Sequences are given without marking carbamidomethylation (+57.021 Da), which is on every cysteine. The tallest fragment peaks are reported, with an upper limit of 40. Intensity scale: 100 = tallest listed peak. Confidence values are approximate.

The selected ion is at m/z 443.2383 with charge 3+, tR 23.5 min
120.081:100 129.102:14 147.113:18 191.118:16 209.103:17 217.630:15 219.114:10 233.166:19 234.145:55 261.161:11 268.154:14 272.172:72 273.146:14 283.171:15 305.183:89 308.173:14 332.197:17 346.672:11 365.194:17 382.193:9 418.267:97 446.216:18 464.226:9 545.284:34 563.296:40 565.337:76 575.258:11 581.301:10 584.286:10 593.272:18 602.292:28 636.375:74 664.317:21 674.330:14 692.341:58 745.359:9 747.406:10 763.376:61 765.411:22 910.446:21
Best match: VAHGPTQ(+0.98)AFLASK
Chance of being right: 99%
Alternative assignments: -
PTMs: deamidation on Q7
Monoisotopic mass: 1326.6932 Da
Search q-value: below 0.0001
Stretches of unproven order: V1-H3, P5-T6
Interpreted peaks: {"120.081": "imm. F", "129.102": "y1-H2O", "147.113": "y1", "191.118": "int. AF-CO", "209.103": "int. AH", "219.114": "int. AF", "233.166": "int. FL-CO", "234.145": "y2", "261.161": "int. FL", "273.146": "b6-H2O^2", "283.171": "y5^2", "305.183": "y3", "308.173": "b3", "332.197": "int. AFL", "346.672": "b7^2", "365.194": "b4", "382.193": "b8^2", "418.267": "y4", "545.284": "b6-H2O", "563.296": "b6", "565.337": "y5", "636.375": "y6", "674.330": "b7-H2O", "692.341": "b7", "745.359": "b8-H2O", "747.406": "y7-H2O", "763.376": "b8", "765.411": "y7", "910.446": "b9"}

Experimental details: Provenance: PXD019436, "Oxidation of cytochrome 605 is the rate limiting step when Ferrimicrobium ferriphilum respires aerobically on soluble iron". Sample origin: Ferrimicrobium acidiphilum DSM 19497. Protein digestion was performed with trypsin. Instrument: Orbitrap Fusion (fragmentation by HCD).